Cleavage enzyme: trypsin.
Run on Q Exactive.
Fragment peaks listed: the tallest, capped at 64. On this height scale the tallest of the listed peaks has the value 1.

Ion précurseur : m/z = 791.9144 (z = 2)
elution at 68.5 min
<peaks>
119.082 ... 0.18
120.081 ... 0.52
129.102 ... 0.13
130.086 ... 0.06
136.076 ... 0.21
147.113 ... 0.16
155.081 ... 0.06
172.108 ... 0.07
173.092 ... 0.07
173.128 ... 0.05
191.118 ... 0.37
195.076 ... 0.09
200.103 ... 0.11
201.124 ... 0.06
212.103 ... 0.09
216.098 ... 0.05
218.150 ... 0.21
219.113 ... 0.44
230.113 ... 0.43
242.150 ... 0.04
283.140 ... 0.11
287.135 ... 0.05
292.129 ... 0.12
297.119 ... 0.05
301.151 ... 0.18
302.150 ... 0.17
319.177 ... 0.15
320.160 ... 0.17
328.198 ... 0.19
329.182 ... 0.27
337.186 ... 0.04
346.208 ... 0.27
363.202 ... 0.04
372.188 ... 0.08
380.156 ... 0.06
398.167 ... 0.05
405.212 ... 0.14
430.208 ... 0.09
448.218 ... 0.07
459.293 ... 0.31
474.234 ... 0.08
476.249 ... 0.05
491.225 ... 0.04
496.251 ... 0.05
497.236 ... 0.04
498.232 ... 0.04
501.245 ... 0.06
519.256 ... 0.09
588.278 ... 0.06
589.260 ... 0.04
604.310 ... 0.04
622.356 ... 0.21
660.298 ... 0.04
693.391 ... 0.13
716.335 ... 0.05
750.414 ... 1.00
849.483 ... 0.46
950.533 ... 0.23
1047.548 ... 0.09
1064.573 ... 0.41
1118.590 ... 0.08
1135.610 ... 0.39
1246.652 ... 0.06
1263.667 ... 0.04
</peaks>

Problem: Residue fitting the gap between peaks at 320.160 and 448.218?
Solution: Gap 128.058: glutamine (Q), residue mass 128.059.

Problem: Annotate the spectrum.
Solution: y1 +K 147.113, y2 +A 218.150, y3 +Q 346.208, y4 +I 459.293, y5 +Y 622.356, y6 +A 693.391, y7 +G 750.414, y8 +V 849.483, y9 +T 950.533, y10 +N 1064.573, y11 +A 1135.610, y12 +Q 1263.667, b2 +FA 219.113, b3 +T 320.160, b4 +Q 448.218, b5 +A 519.256, y1-H2O 129.102, y1-NH3 130.086, y2-NH3 201.124, y3-H2O 328.198, y3-NH3 329.182, y10-NH3 1047.548, y11-NH3 1118.590, y12-NH3 1246.652, b3-H2O 302.150, b4-H2O 430.208, b5-H2O 501.245, b7-H2O 716.335, a2 191.118, AT-H2O internal 155.081, QA-CO internal 172.108, AT internal 173.092, QA internal 200.103, TQ-H2O internal 212.103, NT internal 216.098, TQ internal 230.113, IQ internal 242.150, ATQ-H2O internal 283.140, ANT internal 287.135, GAY internal 292.129, ATQ internal 301.151, ATQA internal 372.188, YIQ internal 405.212, AYIQ internal 476.249, immonium F 120.081, immonium Y 136.076

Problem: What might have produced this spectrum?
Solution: FATQANTVGAYIQAK (prob. 0.99)

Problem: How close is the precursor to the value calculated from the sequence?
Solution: The mass error is -0.5 ppm, as the calculated m/z is 791.9148.